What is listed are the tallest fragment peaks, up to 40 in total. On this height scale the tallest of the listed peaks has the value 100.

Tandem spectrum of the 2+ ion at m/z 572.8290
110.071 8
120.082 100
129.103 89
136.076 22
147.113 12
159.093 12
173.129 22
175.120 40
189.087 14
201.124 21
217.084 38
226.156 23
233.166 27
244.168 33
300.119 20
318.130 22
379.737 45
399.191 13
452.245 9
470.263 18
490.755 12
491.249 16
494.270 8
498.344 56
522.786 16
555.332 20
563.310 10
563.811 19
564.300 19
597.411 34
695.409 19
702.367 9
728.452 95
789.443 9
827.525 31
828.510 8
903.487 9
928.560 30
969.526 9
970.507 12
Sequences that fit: {"SETVMVPIIR": "confident, 99%"}
Monoisotopic mass: 1143.6322 Da
Bond coverage: 6 of 9
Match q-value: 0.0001
From protein: Sulfur carrier protein FdhD (fdhD, A0A8S0W2J8)
Protein positions: 2-11
Taxon: Acididesulfobacillus acetoxydans
Order not shown by the fragments: S1-E2, P7-I9
What each peak is: 175.120: y1, 498.344: y4, 597.411: y5, 728.452: y6, 827.525: y7, 928.560: y8, 217.084: b2, 318.130: b3, 300.119: b3-H2O, 399.191: b4-H2O, 189.087: a2, 563.811: prec-H2O^2, 173.129: int(TV-CO), 201.124: int(TV)

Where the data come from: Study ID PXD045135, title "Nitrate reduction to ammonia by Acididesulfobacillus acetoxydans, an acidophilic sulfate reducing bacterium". Organism: Acididesulfobacillus acetoxydans. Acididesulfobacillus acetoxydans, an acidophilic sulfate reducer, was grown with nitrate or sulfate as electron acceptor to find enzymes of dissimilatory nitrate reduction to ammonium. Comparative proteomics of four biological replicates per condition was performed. Digestion enzyme: trypsin. Acquired on Orbitrap Exploris 480 with HCD.